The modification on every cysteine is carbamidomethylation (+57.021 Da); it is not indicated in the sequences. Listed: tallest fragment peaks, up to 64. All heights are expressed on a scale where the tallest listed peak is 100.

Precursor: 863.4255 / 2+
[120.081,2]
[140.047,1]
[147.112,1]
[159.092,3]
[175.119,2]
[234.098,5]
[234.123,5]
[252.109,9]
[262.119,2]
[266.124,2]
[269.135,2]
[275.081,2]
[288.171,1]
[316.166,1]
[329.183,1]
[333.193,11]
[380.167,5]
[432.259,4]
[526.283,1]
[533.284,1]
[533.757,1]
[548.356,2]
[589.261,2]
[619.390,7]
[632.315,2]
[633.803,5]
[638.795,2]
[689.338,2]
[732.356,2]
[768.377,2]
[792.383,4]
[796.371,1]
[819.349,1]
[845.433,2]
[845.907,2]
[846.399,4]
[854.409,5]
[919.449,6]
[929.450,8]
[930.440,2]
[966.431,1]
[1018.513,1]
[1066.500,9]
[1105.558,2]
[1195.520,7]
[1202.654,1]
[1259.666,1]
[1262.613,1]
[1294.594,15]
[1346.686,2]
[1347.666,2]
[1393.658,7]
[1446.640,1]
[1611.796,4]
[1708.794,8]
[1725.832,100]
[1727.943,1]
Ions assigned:
- 120.081: imm. F
- 147.112: y1
- 159.092: imm. W
- 234.098: b3-H2O
- 252.109: b3
- 316.166: y2-NH3
- 329.183: internal TQV
- 333.193: y2
- 380.167: b4
- 432.259: y3
- 589.261: b12-H2O 2+
- 638.795: b13-H2O 2+
- 819.349: b9
- 854.409: parent-H2O 2+
- 1195.520: b12
- 1259.666: y11
- 1294.594: b13
- 1346.686: y12
- 1393.658: b14
- 1611.796: y14
Suggested sequence: GGHQSGTGHFTQVVWK (0.99)
Theoretical neutral mass: 1724.8383 Da; Intensity explained: 31%; Species: Nematostella vectensis; Precursor neutral mass: 1724.836 Da

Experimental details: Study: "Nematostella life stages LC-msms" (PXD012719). Sample origin: Nematostella vectensis. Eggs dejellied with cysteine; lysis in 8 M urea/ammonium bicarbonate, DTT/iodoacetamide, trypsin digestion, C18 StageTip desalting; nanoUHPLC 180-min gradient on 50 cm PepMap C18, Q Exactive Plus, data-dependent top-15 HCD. The peptides come from proteins digested with trypsin. Processing: isotope clusters collapsed and converted to charge 1; other peaks left as measured.